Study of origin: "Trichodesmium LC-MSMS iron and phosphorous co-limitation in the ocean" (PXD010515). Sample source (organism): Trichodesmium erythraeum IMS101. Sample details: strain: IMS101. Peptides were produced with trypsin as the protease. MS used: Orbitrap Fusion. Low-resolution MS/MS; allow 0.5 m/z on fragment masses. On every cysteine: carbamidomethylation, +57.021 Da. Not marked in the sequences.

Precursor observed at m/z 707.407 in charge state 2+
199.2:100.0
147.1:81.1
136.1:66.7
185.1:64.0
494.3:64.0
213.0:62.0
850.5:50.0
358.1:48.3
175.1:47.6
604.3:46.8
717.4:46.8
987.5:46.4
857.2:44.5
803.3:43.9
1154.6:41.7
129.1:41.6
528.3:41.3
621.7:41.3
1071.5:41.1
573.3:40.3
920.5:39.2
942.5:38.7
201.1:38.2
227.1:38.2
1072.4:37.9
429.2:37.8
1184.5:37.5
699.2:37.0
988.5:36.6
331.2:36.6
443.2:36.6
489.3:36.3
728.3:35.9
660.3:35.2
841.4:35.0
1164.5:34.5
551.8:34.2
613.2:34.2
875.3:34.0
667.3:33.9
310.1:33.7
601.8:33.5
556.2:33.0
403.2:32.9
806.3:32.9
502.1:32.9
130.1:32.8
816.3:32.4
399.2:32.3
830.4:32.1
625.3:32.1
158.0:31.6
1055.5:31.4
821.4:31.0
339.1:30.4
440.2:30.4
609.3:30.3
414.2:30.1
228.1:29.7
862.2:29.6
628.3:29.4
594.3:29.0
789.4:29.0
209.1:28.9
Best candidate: LVVDHGISVYAIK
Conf.: very strong, 99%
Alternatives: nothing close
Mods: none; From protein: Adenosylhomocysteinase (ahcY, Q111K6); Protein's organism: Trichodesmium erythraeum; Precursor neutral mass: 1412.799 Da; Termini: one end was not made by the enzyme; Stretches of unproven order: L1-V2, G6-S8
Peak annotations:
y1-H2O 129.1
imm Y 136.1
y1 147.1
a2 185.1
b2 213.0
y3 331.2
y4 494.3
y10^2 551.8
b8 821.4
y8 850.5
b9 920.5
y9 987.5
y9 iso1 988.5
b11 1154.6